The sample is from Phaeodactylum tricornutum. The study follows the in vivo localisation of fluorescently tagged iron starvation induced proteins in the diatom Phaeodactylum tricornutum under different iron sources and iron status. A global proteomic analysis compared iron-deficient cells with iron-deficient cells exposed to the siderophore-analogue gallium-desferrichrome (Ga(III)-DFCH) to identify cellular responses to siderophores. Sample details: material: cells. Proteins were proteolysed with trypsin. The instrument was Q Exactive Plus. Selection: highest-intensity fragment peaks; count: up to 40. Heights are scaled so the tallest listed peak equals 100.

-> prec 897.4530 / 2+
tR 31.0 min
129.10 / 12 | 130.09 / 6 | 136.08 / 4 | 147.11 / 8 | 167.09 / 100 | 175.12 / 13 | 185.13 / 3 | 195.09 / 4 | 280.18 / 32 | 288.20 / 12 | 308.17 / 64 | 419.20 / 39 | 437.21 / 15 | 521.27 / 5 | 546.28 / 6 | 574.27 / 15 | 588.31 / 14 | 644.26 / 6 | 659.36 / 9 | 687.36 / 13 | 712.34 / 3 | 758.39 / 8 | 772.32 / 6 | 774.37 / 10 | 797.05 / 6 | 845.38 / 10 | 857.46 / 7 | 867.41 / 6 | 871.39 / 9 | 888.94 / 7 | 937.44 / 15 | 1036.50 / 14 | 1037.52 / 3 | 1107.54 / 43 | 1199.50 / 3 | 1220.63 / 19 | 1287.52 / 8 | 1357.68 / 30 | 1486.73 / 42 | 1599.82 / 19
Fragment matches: 167.09 -> a1, 308.17 -> b2, 1107.54 -> y10, 1486.73 -> y13, 419.20 -> b3-H2O, 280.18 -> a2, 1357.68 -> y12, 1220.63 -> y11, 1599.82 -> y14, 937.44 -> y8, 574.27 -> b4, 437.21 -> b3, 588.31 -> y5, 1036.50 -> y9, 687.36 -> b5, 175.12 -> y1, 288.20 -> y2, 774.37 -> y7, 659.36 -> a5, 758.39 -> b6, 888.94 -> prec-NH3²⁺, 857.46 -> b7, 546.28 -> a4, 136.08 -> imm. Y, 185.13 -> internal IA
Call: H[Carbamidomethyl]LEHIAVYGEGNELR (prob. 50%) / [Carbamidomethyl]-HLEHIAVYGEGNELR (prob. 40%)
The doubt is over which residue is modified.
Protein match: Glutamine synthetase (PTTT1_LOCUS15412, A0A8J9X178); Taxon: Phaeodactylum tricornutum; Measured neutral mass: 1792.891 Da